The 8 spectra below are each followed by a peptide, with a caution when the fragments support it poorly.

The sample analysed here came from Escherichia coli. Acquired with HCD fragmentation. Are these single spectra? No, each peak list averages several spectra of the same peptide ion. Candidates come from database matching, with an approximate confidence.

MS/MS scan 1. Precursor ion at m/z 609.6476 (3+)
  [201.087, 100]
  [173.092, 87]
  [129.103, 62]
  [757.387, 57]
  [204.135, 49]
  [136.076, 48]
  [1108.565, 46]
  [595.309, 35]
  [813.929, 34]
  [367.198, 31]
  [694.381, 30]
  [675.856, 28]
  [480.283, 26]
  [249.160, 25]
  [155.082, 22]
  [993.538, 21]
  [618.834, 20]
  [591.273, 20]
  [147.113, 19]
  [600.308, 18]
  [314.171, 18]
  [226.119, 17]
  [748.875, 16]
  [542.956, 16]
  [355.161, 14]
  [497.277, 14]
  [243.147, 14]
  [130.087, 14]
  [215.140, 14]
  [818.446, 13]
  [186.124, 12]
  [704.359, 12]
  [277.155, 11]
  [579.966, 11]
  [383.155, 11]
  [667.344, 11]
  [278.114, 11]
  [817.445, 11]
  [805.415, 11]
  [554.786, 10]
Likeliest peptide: AEIYNKDGNKLDVYGK [0.99]
Modified residues: none
Share of listed intensity explained: 79%
Backbone bonds with an ion: 10 of 15
Peak assignments: 147.113 = y1+ | 204.135 = y2+ | 367.198 = y3+ | 694.381 = y6+ | 993.538 = y9+ | 497.277 = y9++ | 1108.565 = y10+ | 554.786 = y10++ | 618.834 = y11++ | 675.856 = y12++ | 757.387 = y13++ | 813.929 = y14++ | 542.956 = y14+++ | 201.087 = b2+ | 314.171 = b3+ | 591.273 = b5+ | 129.103 = y1-H2O+ | 130.087 = y1-NH3+ | 186.124 = y2-H2O+ | 667.344 = y12-NH3++ | 748.875 = y13-NH3++ | 173.092 = a2+ | 243.147 = internal-NK | 249.160 = internal-IY-CO | 277.155 = internal-IY | 278.114 = internal-YN | 136.076 = imm(Y)

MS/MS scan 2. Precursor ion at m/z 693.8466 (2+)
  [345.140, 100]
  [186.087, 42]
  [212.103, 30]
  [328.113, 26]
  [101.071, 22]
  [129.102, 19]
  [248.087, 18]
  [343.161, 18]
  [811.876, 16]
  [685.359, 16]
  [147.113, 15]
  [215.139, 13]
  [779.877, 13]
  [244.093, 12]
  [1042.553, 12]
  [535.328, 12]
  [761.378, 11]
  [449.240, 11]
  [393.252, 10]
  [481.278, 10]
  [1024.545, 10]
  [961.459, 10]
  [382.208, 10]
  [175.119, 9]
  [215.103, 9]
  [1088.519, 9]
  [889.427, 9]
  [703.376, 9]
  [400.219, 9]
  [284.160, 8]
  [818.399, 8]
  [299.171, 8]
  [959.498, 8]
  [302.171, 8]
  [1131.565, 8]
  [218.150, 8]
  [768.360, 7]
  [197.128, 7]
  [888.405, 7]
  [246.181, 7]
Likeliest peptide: ANITVNKN[Deamidated]SVPND [0.50] / ANITVN[Deamidated]KNSVPND [0.50]
The doubt is over which residue is modified.
Peak assignments for the leading candidate: 248.087 = y2+ | 345.140 = y3+ | 888.405 = y8+ | 1088.519 = y10+ | 186.087 = b2+ | 299.171 = b3+ | 400.219 = b4+ | 1042.553 = b10+ | 328.113 = y3-NH3+ | 382.208 = b4-H2O+ | 481.278 = b5-H2O+ | 1024.545 = b10-H2O+ | 197.128 = internal-VP | 212.103 = internal-PN | 215.139 = internal-IT | 284.160 = internal-SVP

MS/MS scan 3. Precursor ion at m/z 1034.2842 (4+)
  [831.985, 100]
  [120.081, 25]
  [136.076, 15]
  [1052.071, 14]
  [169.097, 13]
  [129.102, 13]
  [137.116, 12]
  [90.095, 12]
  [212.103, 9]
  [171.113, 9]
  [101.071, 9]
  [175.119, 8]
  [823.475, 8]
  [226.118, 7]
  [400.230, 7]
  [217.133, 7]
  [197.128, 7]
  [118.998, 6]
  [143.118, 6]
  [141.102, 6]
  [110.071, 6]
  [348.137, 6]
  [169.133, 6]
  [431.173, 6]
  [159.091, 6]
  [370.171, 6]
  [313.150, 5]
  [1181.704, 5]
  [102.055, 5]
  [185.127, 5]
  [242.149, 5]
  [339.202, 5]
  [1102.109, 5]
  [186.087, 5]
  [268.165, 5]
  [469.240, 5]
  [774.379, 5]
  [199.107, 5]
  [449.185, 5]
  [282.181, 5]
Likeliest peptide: AGIEAANFPFCTIEPNTGVVPMPDPRLDQLAEIVKPQR [0.60]
Peak assignments: 175.119 = y1+ | 400.230 = y3+ | 1181.704 = y10+ | 831.985 = y14++ | 1052.071 = y18++ | 242.149 = b3+ | 774.379 = b8+ | 823.475 = y14-NH3++ | 101.071 = a2+ | 143.118 = internal-GI-CO | 169.133 = internal-VP-CO | 171.113 = internal-GI | 185.127 = internal-LA | 186.087 = internal-AN | 197.128 = internal-VP | 212.103 = internal-PN | 226.118 = internal-PQ | 313.150 = internal-PNT | 348.137 = internal-PFC | 370.171 = internal-PNTG | 449.185 = internal-PFCT | 469.240 = internal-PNTGV | 102.055 = imm(E) | 120.081 = imm(F)

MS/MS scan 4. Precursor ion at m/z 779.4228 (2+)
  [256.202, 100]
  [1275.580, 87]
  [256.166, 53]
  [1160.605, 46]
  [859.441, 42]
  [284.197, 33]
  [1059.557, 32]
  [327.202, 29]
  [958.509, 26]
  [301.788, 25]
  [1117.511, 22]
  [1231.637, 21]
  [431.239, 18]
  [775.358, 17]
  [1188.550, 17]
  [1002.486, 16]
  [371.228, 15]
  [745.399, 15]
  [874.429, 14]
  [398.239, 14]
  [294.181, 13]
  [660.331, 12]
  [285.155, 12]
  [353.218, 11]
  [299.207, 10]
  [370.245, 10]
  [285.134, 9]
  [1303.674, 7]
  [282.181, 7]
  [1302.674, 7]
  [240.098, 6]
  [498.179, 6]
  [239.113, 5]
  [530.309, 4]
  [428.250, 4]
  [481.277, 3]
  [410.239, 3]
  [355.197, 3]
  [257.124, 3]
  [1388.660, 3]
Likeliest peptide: ALAAATTVNGGTVHFK [0.99]
Modified residues: none
Share of listed intensity explained: 46%
Backbone bonds with an ion: 10 of 15
Peak assignments: 294.181 = y2+ | 431.239 = y3+ | 530.309 = y4+ | 745.399 = y7+ | 859.441 = y8+ | 958.509 = y9+ | 1059.557 = y10+ | 1160.605 = y11+ | 1231.637 = y12+ | 1302.674 = y13+ | 256.166 = b3+ | 327.202 = b4+ | 398.239 = b5+ | 481.277 = b6-H2O+ | 299.207 = a4+ | 370.245 = a5+ | 285.134 = internal-HF | 1303.674 = y13+ M+1

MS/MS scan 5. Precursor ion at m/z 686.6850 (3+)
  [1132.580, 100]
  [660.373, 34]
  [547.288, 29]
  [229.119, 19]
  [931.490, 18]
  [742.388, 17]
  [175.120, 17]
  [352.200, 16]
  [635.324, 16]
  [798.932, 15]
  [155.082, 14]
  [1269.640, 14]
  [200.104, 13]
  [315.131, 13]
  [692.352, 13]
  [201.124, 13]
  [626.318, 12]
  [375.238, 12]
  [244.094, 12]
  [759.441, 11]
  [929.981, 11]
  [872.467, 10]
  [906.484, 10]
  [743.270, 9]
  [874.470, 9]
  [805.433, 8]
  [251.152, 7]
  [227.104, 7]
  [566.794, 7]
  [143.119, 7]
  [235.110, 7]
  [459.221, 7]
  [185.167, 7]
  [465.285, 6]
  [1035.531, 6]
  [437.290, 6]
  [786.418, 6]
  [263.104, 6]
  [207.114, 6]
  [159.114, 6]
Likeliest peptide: AGADFITLHPETINGQAFR [0.99]
Modified residues: none
Share of listed intensity explained: 62%
Backbone bonds with an ion: 11 of 18
Peak assignments: 175.120 = y1+ | 692.352 = y6+ | 805.433 = y7+ | 906.484 = y8+ | 1035.531 = y9+ | 1132.580 = y10+ | 566.794 = y10++ | 1269.640 = y11+ | 635.324 = y11++ | 742.388 = y13++ | 798.932 = y14++ | 872.467 = y15++ | 929.981 = y16++ | 200.104 = b3+ | 315.131 = b4+ | 626.318 = y11-H2O++ | 227.104 = internal-PE | 235.110 = internal-DF-CO | 244.094 = internal-GAD | 251.152 = internal-LH | 263.104 = internal-DF | 352.200 = internal-TLH | 465.285 = internal-ITLH

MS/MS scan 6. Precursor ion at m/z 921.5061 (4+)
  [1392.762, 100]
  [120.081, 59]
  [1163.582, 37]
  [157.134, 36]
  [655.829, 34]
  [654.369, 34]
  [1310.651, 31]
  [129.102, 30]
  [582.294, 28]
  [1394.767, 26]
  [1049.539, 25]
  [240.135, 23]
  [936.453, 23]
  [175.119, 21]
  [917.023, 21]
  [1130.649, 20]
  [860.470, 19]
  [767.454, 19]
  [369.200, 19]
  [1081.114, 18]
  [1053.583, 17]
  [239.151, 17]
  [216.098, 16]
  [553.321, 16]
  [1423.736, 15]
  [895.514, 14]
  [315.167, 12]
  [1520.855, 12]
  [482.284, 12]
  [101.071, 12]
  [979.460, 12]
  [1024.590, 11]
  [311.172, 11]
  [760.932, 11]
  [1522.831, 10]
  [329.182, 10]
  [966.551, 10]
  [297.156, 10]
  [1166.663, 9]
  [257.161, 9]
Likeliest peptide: ALGAGAAHSEALNFIVNTILAQKPELSAQLTAIGHR [0.99]
Modified residues: none
Share of listed intensity explained: 86%
Backbone bonds with an ion: 19 of 35
Peak assignments: 175.119 = y1+ | 369.200 = y3+ | 482.284 = y4+ | 553.321 = y5+ | 654.369 = y6+ | 767.454 = y7+ | 895.514 = y8+ | 966.551 = y9+ | 1053.583 = y10+ | 1166.663 = y11+ | 1392.762 = y13+ | 1520.855 = y14+ | 760.932 = y14++ | 917.023 = y17++ | 1081.114 = y20++ | 1130.649 = y21++ | 936.453 = b11+ | 1049.539 = b12+ | 1163.582 = b13+ | 582.294 = b13++ | 1310.651 = b14+ | 655.829 = b14++ | 1423.736 = b15+ | 1394.767 = b28++ | 157.134 = a2+ | 216.098 = internal-NT | 257.161 = internal-QK | 297.156 = internal-VNT-H2O | 311.172 = internal-NTI-H2O | 315.167 = internal-VNT | 329.182 = internal-NTI | 101.071 = imm(Q) | 120.081 = imm(F)

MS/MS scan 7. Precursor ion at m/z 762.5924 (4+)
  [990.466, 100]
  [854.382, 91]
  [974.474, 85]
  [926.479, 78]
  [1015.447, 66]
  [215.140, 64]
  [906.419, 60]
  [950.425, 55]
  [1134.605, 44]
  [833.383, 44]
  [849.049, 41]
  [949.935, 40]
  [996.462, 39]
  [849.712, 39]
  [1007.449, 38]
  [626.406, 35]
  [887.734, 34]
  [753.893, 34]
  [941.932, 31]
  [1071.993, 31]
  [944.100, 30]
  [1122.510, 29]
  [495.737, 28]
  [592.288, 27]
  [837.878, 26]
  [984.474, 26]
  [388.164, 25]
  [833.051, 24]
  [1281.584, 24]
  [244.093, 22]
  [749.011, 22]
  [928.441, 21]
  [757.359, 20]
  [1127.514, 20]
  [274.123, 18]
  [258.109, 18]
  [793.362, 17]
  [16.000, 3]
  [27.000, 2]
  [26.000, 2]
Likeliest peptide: AMANVGEMTLMSHFAEAEHPDGISGAM[Oxidation]AR [0.85]
Modified residues: oxidation on M27
Share of listed intensity explained: 46%
Backbone bonds with an ion: 11 of 28
Peak assignments: 990.466 = y10+ | 495.737 = y10++ | 1127.514 = y11+ | 837.878 = y16++ | 906.419 = y17++ | 949.935 = y18++ | 1015.447 = y19++ | 1071.993 = y20++ | 1122.510 = y21++ | 854.382 = y24+++ | 274.123 = b3+ | 388.164 = b4+ | 926.479 = y10-CH4SO+ | 950.425 = y18++ M+1

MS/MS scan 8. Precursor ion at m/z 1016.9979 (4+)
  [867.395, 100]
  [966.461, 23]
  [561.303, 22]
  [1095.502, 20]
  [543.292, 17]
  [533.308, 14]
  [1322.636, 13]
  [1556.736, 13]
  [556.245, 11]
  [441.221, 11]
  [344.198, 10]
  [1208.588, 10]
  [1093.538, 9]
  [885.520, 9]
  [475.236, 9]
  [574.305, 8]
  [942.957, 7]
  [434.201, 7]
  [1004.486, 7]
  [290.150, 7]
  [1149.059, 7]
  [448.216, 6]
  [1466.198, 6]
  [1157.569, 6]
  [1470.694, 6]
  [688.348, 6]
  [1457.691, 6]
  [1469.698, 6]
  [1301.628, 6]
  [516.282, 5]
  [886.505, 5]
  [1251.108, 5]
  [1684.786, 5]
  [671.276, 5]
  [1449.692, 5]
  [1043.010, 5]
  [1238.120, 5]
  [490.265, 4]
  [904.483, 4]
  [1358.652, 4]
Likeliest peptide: AFATGLPVFMVNTN[Deamidated]TWQTSLSLQSFNLEVPVDDHER [0.60] / AFATGLPVFMVN[Deamidated]TNTWQTSLSLQSFNLEVPVDDHER [0.35]
The doubt is over which residue is modified.
Peak assignments for the leading candidate: 441.221 = y3+ | 556.245 = y4+ | 671.276 = y5+ | 867.395 = y7+ | 434.201 = y7++ | 966.461 = y8+ | 1095.502 = y9+ | 1208.588 = y10+ | 1322.636 = y11+ | 1469.698 = y12+ | 1556.736 = y13+ | 1684.786 = y14+ | 942.957 = y16++ | 1043.010 = y18++ | 1093.538 = y19++ | 1157.569 = y20++ | 1358.652 = y23++ | 1466.198 = y25++ | 290.150 = b3+ | 448.216 = b5+ | 561.303 = b6+ | 904.483 = b9+ | 1149.059 = y20-NH3++ | 1457.691 = y25-NH3++ | 543.292 = b6-H2O+ | 533.308 = a6+ | 344.198 = internal-PVF | 475.236 = internal-PVFM | 574.305 = internal-PVFMV | 688.348 = internal-PVFMVN | 1470.694 = y12+ M+1